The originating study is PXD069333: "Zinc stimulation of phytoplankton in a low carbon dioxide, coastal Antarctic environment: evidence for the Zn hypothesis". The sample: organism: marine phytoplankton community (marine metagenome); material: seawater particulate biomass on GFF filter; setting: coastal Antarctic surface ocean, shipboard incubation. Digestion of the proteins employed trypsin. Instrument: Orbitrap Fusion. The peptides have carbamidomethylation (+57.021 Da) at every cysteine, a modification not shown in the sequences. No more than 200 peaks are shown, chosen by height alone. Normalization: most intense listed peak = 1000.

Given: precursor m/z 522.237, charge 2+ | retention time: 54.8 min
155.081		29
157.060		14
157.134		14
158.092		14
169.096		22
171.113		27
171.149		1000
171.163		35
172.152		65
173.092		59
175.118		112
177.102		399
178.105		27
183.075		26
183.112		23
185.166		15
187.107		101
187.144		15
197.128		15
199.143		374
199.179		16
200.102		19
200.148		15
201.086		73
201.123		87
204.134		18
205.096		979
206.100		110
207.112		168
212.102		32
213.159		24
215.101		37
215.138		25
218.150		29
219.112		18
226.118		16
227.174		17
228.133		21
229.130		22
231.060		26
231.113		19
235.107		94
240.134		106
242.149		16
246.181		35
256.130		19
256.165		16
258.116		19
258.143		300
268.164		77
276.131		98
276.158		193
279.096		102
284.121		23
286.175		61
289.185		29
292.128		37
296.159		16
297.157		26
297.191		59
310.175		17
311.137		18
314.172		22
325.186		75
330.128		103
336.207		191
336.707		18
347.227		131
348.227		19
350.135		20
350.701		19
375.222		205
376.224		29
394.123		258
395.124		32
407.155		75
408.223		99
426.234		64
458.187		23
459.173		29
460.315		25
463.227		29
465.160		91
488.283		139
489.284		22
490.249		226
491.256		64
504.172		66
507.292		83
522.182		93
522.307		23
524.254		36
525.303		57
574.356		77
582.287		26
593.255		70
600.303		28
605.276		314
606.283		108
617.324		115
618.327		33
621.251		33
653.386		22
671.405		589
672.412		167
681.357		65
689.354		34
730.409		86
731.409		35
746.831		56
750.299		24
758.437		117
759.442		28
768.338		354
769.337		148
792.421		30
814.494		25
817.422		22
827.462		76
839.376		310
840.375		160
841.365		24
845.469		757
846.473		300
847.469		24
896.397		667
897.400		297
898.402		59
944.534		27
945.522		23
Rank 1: FGAYDDVEK
Estimated confidence: very strong, 99%
Calculated monoisotopic mass: 1042.4607 Da | Explained intensity: 43% | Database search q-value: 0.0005 | Order not shown by the fragments: E8-K9
Peak labels:
276.158	y_2
375.222	y_3
490.249	y_4
605.276	y_5
768.338	y_6
839.376	y_7
896.397	y_8
205.096	b_2
276.131	b_3
258.143	y_2-H2O
177.102	a_2
292.128	internal GAY
330.128	internal DDV
350.135	internal AYD
394.123	internal YDD
407.155	internal GAYD
459.173	internal DDVE
465.160	internal AYDD
178.105	a_2 isotope
206.100	b_2 isotope
376.224	y_3 isotope
395.124	internal YDD isotope
491.256	y_4 isotope
606.283	y_5 isotope
769.337	y_6 isotope
840.375	y_7 isotope
897.400	y_8 isotope
898.402	y_8 2nd isotope
Probably co-isolated: VVSSPGGLTVK [z=2] - b_2 199.143, y_2 246.181, b_3 286.175, y_3 347.227, y_4 460.315, y_6 574.356, y_7 671.405, y_8 758.437, y_9 845.469, y_10 944.534